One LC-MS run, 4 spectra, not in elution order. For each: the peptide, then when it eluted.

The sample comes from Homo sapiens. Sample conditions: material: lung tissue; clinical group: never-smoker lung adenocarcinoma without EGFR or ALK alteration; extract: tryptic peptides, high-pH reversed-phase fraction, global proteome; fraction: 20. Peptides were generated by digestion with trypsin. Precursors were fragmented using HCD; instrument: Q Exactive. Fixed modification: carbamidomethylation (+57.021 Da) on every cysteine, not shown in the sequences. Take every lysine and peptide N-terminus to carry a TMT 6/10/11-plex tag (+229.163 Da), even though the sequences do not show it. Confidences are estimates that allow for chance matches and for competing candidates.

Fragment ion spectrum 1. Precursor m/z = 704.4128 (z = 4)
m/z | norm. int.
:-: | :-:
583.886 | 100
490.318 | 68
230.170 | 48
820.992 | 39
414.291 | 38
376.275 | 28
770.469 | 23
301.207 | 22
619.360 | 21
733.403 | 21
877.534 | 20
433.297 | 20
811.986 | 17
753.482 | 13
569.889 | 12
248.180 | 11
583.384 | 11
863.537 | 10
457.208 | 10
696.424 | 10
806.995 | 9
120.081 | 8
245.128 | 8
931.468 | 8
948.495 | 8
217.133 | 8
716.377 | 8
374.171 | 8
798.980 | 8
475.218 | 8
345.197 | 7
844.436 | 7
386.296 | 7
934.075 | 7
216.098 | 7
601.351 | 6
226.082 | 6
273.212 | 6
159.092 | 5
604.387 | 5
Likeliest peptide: ALPGQLKPFETLLSQNQ[+0.9840]GGK
Confidence in the match: 95%
Not ruled out: none found
Assignments: [(120.081, "F immonium"), (216.098, "SQ internal"), (217.133, "PF-28 internal"), (230.170, "whole tag"), (245.128, "PF internal"), (273.212, "a(1)"), (301.207, "b(1)"), (374.171, "PFE internal"), (376.275, "y(1)"), (386.296, "a(2)"), (414.291, "b(2)"), (433.297, "y(2)"), (475.218, "PFET internal"), (490.318, "y(3)"), (583.886, "b(7)^2"), (601.351, "y(4)-18"), (619.360, "y(4)"), (696.424, "b(5)"), (716.377, "y(5)-17"), (733.403, "y(5)"), (753.482, "PGQLK internal"), (770.469, "b(10)^2"), (811.986, "b(11)-18^2"), (820.992, "b(11)^2"), (844.436, "y(6)-17"), (877.534, "b(12)^2"), (931.468, "y(7)-17"), (934.075, "b(13)^2"), (948.495, "y(7)")]
tR = 163.7 min

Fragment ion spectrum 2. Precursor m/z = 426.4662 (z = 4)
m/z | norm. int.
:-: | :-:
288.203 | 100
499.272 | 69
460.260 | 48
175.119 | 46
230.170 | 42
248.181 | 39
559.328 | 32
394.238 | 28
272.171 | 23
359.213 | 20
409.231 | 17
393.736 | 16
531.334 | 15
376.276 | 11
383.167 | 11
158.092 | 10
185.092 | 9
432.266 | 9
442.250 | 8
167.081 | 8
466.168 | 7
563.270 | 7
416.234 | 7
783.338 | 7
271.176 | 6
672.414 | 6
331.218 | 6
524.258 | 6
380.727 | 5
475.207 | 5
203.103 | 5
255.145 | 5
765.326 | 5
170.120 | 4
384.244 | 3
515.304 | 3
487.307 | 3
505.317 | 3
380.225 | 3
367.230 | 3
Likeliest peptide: ETVITM[+15.9949]SGDDHPR
Confidence in the match: 90%
Not ruled out: none found
Assignments: [(158.092, "y(1)-17"), (175.119, "y(1)"), (230.170, "whole tag"), (255.145, "y(2)-17"), (272.171, "y(2)"), (331.218, "a(1)"), (359.213, "b(1)"), (383.167, "y(7)-18^2"), (409.231, "y(3)"), (432.266, "a(2)"), (442.250, "b(2)-18"), (460.260, "b(2)"), (524.258, "y(4)"), (531.334, "a(3)"), (559.328, "b(3)"), (672.414, "b(4)"), (765.326, "y(7)-18"), (783.338, "y(7)")]
tR = 75.7 min

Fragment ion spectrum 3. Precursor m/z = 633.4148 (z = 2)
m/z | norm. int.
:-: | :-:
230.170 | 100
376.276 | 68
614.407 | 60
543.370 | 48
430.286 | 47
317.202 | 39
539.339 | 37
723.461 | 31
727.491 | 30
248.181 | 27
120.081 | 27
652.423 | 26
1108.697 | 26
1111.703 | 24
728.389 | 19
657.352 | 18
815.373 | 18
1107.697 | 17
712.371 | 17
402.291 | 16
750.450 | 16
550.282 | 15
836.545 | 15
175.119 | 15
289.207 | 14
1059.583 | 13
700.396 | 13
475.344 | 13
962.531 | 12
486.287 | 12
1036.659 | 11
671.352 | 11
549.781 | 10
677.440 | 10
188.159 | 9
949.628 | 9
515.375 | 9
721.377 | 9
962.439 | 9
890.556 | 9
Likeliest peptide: SLLALYK
Confidence in the match: 99%
Not ruled out: none found
Assignments: [(230.170, "whole tag"), (289.207, "a(1)"), (317.202, "b(1)"), (376.276, "y(1)"), (402.291, "a(2)"), (430.286, "b(2)"), (515.375, "a(3)"), (539.339, "y(2)"), (543.370, "b(3)"), (614.407, "b(4)"), (652.423, "y(3)"), (723.461, "y(4)"), (727.491, "b(5)"), (836.545, "y(5)"), (890.556, "b(6)"), (949.628, "y(6)")]
tR = 156.8 min

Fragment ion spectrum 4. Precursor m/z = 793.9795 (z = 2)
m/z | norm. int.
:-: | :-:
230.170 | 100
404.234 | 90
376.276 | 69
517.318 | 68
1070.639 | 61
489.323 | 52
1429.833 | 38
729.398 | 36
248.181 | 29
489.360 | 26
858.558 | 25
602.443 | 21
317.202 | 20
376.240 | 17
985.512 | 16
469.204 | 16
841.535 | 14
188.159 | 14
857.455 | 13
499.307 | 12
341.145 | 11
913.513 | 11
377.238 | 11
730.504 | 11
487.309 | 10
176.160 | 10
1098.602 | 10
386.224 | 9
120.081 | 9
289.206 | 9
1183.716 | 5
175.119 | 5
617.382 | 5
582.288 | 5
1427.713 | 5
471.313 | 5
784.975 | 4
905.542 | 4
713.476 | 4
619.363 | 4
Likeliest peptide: SSIPDQQLLK
Confidence in the match: 99%
Not ruled out: none found
Assignments: [(230.170, "whole tag"), (289.206, "a(1)"), (317.202, "b(1)"), (341.145, "PDQ internal"), (376.240, "a(2)"), (376.276, "y(1)"), (386.224, "b(2)-18"), (404.234, "b(2)"), (469.204, "PDQQ internal"), (489.323, "a(3)"), (489.360, "y(2)"), (499.307, "b(3)-18"), (517.318, "b(3)"), (582.288, "PDQQL internal"), (602.443, "y(3)"), (713.476, "y(4)-17"), (729.398, "b(5)"), (730.504, "y(4)"), (784.975, "p-18^2"), (841.535, "y(5)-17"), (857.455, "b(6)"), (858.558, "y(5)"), (985.512, "b(7)"), (1070.639, "y(7)"), (1098.602, "b(8)"), (1183.716, "y(8)")]
tR = 137.6 min